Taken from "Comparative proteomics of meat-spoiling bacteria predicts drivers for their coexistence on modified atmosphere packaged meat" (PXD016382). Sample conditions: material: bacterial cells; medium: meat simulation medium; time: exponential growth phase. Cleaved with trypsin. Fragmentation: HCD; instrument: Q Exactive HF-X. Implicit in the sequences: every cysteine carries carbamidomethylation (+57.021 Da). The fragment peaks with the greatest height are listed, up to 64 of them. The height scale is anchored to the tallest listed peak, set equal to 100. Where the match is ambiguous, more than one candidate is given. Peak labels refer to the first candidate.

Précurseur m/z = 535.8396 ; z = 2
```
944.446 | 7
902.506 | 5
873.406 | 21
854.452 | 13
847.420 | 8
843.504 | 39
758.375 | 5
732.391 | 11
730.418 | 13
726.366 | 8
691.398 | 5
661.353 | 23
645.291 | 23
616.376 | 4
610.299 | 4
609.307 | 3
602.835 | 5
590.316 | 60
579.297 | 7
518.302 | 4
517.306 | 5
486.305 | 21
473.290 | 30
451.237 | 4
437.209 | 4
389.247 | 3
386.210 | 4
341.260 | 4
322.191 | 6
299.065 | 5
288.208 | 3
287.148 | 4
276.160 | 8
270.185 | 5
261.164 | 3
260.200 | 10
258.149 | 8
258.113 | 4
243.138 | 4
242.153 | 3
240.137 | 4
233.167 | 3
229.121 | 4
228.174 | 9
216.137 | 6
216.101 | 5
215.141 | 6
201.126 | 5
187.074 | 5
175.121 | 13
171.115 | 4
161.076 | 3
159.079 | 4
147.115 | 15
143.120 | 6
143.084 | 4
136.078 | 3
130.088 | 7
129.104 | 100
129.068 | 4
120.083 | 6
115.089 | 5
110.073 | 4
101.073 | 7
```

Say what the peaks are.
imm Q 101.073
y1-H2O 129.104
y1-NH3 130.088
y1 147.115
b2 228.174
y2 260.200
b3 341.260
y3 389.247
y8²⁺ 486.305
y4 517.306
y5 616.376
y6 730.418
y7 843.504

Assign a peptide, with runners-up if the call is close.
VKLNVQELK 0.99